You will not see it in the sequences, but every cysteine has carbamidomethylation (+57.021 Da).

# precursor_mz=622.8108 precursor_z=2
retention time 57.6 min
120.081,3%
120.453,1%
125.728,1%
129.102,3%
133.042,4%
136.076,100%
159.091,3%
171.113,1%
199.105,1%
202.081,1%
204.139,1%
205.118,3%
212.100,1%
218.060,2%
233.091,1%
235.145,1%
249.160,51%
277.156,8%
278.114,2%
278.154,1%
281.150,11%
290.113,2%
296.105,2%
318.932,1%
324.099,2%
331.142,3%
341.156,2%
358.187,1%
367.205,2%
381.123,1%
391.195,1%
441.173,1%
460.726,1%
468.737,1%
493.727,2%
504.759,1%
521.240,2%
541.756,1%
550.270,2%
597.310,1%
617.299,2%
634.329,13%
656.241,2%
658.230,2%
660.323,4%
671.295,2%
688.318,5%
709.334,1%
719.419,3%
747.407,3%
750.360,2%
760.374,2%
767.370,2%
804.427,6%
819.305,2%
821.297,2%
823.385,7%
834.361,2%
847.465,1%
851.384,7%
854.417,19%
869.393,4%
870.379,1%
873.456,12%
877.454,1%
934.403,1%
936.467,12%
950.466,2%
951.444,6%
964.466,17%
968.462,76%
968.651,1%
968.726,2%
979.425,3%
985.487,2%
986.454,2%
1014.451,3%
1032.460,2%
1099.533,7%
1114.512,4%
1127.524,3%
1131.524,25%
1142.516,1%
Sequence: IYNLGTGTGYSV
Match confidence: favoured
Not ruled out: none
Peak assignments: imm Y at 136.076; int. LG at 171.113; y2 at 205.118; a2 at 249.160; b2 at 277.156; int. YN at 278.114; b3 at 391.195; y9 at 854.417; b9 at 877.454; y10-H2O at 950.466; y10-NH3 at 951.444; y10 at 968.462; a11 at 1099.533; y11-NH3 at 1114.512; b11 at 1127.524; y11 at 1131.524

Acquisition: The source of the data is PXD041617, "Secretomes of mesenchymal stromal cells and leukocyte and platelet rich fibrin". The sample material stems from Homo sapiens. The study compares the secreted proteome of human bone marrow mesenchymal stromal cells with that of leukocyte- and platelet-rich fibrin, an established growth-factor therapy, in the context of wound healing and regeneration. Conditioned media from three donors per group were analysed by label-free quantitative proteomics, with an additional pooled sample per group. For digestion, trypsin was used. Spectra were recorded on LTQ Orbitrap Elite using HCD fragmentation.